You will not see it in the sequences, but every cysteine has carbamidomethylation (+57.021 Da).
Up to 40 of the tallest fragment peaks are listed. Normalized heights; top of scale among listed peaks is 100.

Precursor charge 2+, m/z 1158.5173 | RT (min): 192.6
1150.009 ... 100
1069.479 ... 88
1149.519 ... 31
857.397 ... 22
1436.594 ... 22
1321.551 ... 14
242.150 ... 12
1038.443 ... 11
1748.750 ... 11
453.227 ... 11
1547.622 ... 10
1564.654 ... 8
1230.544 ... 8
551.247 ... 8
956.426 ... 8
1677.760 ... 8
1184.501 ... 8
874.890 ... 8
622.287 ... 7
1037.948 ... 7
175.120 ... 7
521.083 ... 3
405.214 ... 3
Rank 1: QLYYALQDHDPDFQEMFR (confidence 0.99)
Chemical formula: C105H146N26O32S; Calculated monoisotopic mass: 2315.0317 Da; Matched intensity: 99%; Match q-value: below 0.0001; Protein's organism: Pseudomonas putida; Order not fixed by the main ion series: Q1-L2, P11-D12, F13-E15, M16-F17
Peaks accounted for: y1 at 175.120; b2 at 242.150; b3 at 405.214; y3 at 453.227; b4-NH3 at 551.247; b5-NH3 at 622.287; y6 at 857.397; y14++ at 874.890; y15++ at 956.426; y16++ at 1037.948; y16++ isotope at 1038.443; y8 at 1069.479; parent-H2O++ at 1149.519; parent-NH3++ at 1150.009; y9 at 1184.501; b10-NH3 at 1230.544; y10 at 1321.551; y11 at 1436.594; y12-NH3 at 1547.622; y12 at 1564.654; y13 at 1677.760; y14 at 1748.750

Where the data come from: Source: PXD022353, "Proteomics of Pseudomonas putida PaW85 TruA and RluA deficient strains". The sample was obtained from Pseudomonas putida KT2440. Recorded for this sample: strain: PaW85 (KT2440 isogenic); material: whole cells; genotype: rluA deletion; medium: M9 glucose + casamino acids; time: mid-log phase. Digestion of the proteins employed trypsin. Mass spectrometer used: LTQ Orbitrap XL.